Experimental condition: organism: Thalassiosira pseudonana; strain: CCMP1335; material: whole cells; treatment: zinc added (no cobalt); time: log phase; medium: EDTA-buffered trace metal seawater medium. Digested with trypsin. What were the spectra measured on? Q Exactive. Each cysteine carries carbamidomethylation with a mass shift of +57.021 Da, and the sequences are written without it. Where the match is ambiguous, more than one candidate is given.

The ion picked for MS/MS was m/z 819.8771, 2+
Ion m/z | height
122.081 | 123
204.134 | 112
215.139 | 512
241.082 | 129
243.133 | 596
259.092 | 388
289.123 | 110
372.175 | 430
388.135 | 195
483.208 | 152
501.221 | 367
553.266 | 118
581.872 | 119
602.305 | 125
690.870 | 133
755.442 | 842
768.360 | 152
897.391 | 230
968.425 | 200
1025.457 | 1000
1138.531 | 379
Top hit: IEEELGAENTDYAGK
Match confidence: very strong, 99%
Lower-ranked matches: none in contention
PTMs: none
Molecular formula: C69H107N17O29
Calculated mass: 1637.7421 Da
Precursor mass error: -1.5 ppm
Intensity explained: 77%
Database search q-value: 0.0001
Neutral mass: 1637.740 Da
Stretches of unproven order: I1-E2, N9-T10, D11-A13, G14-K15
Fragment matches: [(204.134, "y(2)"), (215.139, "a(2)"), (241.082, "internal EE-H2O"), (243.133, "b(2)"), (259.092, "internal EE"), (372.175, "b(3)"), (388.135, "internal EEE"), (483.208, "b(4)-H2O"), (501.221, "b(4)"), (553.266, "y(5)"), (768.360, "y(7)"), (897.391, "y(8)"), (968.425, "y(9)"), (1025.457, "y(10)"), (1138.531, "y(11)")]